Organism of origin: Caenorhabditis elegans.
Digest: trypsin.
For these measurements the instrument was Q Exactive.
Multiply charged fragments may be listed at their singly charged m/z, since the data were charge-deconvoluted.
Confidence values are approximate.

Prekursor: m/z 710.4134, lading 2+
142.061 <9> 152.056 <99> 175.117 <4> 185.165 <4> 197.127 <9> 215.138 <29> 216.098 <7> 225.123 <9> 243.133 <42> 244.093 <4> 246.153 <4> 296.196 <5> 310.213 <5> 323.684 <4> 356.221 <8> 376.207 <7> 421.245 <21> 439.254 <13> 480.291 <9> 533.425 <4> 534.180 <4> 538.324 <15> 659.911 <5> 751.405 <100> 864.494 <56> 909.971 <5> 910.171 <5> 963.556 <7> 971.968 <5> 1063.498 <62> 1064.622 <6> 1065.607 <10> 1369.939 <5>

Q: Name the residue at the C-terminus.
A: Lysine (K)

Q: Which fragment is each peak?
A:
480.291 y4
751.405 y7
376.207 y7(2+)
864.494 y8
963.556 y9
1064.622 y10
243.133 b2
356.221 b3
225.123 b2-18
439.254 b4-18
538.324 b5-18
215.138 a2
310.213 internal VLP

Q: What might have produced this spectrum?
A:
1) EIITVLPSSPHVK, high, 99%

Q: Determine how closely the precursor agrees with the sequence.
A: The theoretical value, m/z 710.4139, yields a relative error of -0.8 ppm.